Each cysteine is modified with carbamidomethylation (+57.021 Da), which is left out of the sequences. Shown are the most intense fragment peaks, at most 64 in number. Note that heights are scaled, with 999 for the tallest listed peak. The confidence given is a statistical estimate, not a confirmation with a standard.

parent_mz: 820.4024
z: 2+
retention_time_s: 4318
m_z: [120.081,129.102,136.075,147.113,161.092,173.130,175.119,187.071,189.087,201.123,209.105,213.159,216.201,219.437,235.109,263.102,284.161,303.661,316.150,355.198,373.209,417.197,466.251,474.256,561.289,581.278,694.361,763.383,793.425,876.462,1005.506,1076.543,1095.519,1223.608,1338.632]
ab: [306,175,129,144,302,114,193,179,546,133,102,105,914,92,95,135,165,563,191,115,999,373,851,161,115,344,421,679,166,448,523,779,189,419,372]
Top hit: TSLDFAEITTSTPEK
Confidence in the match: almost certain
Not ruled out: none
Elemental formula: C71H114N16O28 | Monoisotopic mass: 1638.7988 Da | Precursor error: -5.2 ppm | Matched intensity: 63% | Bonds covered: 11 of 14 | Protein: Large ribosomal subunit protein uL2 (rplB, A0AAX1K108) | Location: 17-31 | Taxon: Streptococcus mutans | Observed mass: 1638.790 Da | Order taken from the database: T1-S2, P13-E14
Peak assignments: 120.081 immonium F; 129.102 y1-H2O; 147.113 y1; 161.092 a2; 173.130 int(SL-CO); 189.087 b2; 201.123 int(SL); 235.109 int(DF-CO); 263.102 int(DF); 284.161 b3-H2O; 316.150 int(SLD); 355.198 y3-H2O; 373.209 y3; 417.197 b4; 474.256 y4; 561.289 y5; 763.383 y7; 876.462 y8; 1005.506 y9; 1076.543 y10; 1223.608 y11; 1338.632 y12

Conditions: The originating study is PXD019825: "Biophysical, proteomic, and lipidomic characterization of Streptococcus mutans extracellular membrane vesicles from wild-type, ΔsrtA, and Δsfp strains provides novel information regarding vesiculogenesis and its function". Taxonomy: Streptococcus mutans serotype C. The peptides result from digestion with trypsin. Measurements were performed with Q Exactive HF as the instrument.